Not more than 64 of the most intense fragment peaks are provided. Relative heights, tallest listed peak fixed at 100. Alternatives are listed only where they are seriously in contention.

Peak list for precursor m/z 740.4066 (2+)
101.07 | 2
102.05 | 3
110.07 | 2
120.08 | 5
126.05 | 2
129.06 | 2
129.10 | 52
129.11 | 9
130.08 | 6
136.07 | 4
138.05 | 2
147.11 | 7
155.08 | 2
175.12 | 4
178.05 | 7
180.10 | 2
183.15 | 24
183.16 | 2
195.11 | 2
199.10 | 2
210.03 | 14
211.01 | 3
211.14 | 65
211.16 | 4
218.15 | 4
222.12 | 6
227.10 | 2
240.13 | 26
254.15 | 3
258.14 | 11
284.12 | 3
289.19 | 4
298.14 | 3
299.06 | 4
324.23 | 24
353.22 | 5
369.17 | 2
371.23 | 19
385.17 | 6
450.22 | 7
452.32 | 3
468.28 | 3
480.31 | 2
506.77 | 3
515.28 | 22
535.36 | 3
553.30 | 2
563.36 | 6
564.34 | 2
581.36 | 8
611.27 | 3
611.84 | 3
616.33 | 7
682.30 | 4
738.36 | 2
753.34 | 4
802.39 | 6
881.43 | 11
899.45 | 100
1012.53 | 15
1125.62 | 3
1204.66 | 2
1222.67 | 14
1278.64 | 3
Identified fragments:
218.15: y2+ +AK
289.19: y3+ +A
515.28: y5+ +PE
616.33: y6+ +T
802.39: y8+ +GQ(deam)
899.45: y9+ +P
450.22: y9++
1012.53: y10+ +L
506.77: y10++
1125.62: y11+ +L
1222.67: y12+ +P
611.84: y12++
258.14: b2+ +EK
468.28: b4+ +PL
581.36: b5+ +L
881.43: y9-H2O+
1204.66: y12-H2O+
240.13: b2-H2O+
563.36: b5-H2O+
564.34: b5-NH3+
298.14: internal PEA
324.23: internal PLL
385.17: internal PGQ(deam)T
452.32: internal KPLL
611.27: internal PGQ(deam)TPE
Top candidate: EKPLLPGQ(deam)TPEAAK
Confidence: 0.99
Next best: none in contention
Mods: deamidation on Q8
Elemental formula: C66H110N16O22
Bonds covered: 9 of 13
From protein: Protein NDRG2 (NDRG2, Q9UN36)
Location: 12-25
Organism: Homo sapiens
Precursor neutral mass: 1478.799 Da
Order not fixed by the main ion series: E1-K2, G7-Q8, P10-E11, A13-K14

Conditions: Sample: Homo sapiens. Post-mortem brain tissue from a person with dementia was separated by ultracentrifugation into soluble and aggregated (amyloidal plaque) protein fractions to profile their proteomes and protein deamidation. Tryptic peptides of each preparation were fractionated by ERLIC and each fraction analysed by LC-MS/MS. Sample conditions: run type: fraction series; material: post-mortem brain tissue; clinical group: dementia; fraction: ERLIC fraction 06. Fragment ions were generated by HCD.